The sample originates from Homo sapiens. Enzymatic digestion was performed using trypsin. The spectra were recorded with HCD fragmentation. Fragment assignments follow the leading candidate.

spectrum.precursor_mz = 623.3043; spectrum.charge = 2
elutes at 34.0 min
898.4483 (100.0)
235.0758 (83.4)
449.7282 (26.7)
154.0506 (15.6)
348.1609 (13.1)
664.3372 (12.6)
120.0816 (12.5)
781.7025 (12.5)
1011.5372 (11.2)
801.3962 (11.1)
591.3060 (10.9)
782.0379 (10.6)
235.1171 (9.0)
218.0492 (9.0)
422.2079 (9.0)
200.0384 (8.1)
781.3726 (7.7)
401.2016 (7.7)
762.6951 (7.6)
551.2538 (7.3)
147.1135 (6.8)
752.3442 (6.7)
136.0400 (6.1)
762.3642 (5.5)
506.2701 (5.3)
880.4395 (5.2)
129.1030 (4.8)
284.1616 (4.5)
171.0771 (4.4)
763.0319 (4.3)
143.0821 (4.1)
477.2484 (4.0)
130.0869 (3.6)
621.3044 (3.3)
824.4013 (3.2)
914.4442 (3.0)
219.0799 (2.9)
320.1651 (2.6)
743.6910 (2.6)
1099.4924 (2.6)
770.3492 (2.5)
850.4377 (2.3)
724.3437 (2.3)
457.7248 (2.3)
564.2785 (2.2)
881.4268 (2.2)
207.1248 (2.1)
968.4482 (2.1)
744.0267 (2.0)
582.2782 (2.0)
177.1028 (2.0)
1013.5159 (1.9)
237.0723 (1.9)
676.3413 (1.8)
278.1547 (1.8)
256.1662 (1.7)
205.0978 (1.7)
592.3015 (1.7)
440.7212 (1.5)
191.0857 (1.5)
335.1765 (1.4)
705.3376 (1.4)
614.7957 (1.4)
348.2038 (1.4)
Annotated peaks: y1-18 = 129.1030, y1-17 = 130.0869, y1 = 147.1135, b2-64 = 171.0771, b2 = 235.0758, y2 = 278.1547, b3-64 = 284.1616, a3 = 320.1651, y3 = 335.1765, b3 = 348.1609, int. IPH = 348.2038, y7(2+) = 401.2016, y4 = 422.2079, y8-18(2+) = 440.7212, y8(2+) = 449.7282, int. PHLE = 477.2484, y9(2+) = 506.2701, y5 = 551.2538, int. PHLES = 564.2785, b5 = 582.2782, parent-64(2+) = 591.3060, parent-17(2+) = 614.7957, int. PHLESG = 621.3044, y6 = 664.3372, y7 = 801.3962, b7 = 824.4013, y8-18 = 880.4395, y8-17 = 881.4268, y8 = 898.4483, b9 = 968.4482, y9 = 1011.5372, b10 = 1099.4924
Putative peptide: SM[Oxidation]IPHLESGMK
Probability correct: 99%
Mods: oxidation on M2
Elemental formula: C52H88N14O17S2
Monoisotopic mass: 1244.5893 Da
Mass error: +3.8 ppm
From protein: Regulator of G-protein signaling 1 (RGS1, Q08116)
Protein positions: 56-66
Protein's organism: Homo sapiens
Order not shown by the fragments: S1-M2